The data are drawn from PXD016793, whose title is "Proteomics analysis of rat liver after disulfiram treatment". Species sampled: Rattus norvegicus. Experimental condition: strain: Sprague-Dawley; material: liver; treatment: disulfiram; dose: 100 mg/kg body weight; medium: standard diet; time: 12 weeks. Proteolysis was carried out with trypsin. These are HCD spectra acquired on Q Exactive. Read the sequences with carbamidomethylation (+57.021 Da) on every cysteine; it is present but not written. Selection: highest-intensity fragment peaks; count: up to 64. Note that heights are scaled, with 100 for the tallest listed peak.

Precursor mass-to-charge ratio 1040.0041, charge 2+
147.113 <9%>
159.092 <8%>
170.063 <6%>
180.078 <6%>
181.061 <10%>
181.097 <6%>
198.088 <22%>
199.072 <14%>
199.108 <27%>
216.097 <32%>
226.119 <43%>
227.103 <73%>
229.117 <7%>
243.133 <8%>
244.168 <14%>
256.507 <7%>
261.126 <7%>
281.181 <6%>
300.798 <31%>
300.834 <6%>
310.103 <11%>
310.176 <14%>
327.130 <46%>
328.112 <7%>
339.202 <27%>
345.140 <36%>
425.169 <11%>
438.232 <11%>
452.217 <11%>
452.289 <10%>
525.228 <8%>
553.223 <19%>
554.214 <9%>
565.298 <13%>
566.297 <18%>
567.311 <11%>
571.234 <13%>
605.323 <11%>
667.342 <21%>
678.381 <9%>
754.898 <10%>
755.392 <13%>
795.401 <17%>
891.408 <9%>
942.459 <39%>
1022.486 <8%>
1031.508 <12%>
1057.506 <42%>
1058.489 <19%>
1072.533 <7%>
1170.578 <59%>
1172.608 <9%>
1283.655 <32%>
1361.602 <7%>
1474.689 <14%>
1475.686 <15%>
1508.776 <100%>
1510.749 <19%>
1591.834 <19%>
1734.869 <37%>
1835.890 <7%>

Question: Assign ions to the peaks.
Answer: 147.113 = y1 +K, 310.176 = y2 +Y, 438.232 = y3 +Q, 566.297 = y4 +Q, 667.342 = y5 +T, 795.401 = y6 +Q, 942.459 = y7 +F, 1057.506 = y8 +D, 1170.578 = y9 +L, 1283.655 = y10 +I, 1508.776 = y12 +PQ, 754.898 = y12++, 1734.869 = y14 +PE, 216.097 = b2 +QS, 345.140 = b3 +E, 571.234 = b5 +PE, 198.088 = b2-H2O, 199.072 = b2-NH3, 327.130 = b3-H2O, 328.112 = b3-NH3, 425.169 = b4-NH3, 553.223 = b5-H2O, 554.214 = b5-NH3, 891.408 = b8-H2O, 199.108 = int EP-CO, 226.119 = int PQ, 227.103 = int EP, 229.117 = int LD, 339.202 = int PQI, 452.217 = int PEPQ, 452.289 = int PQIL, 565.298 = int PEPQI, 567.311 = int PQILD, 678.381 = int PEPQIL, 755.392 = y12++ isotope

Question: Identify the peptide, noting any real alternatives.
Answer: QSEPEPQILDFQTQQYK, probability 0.99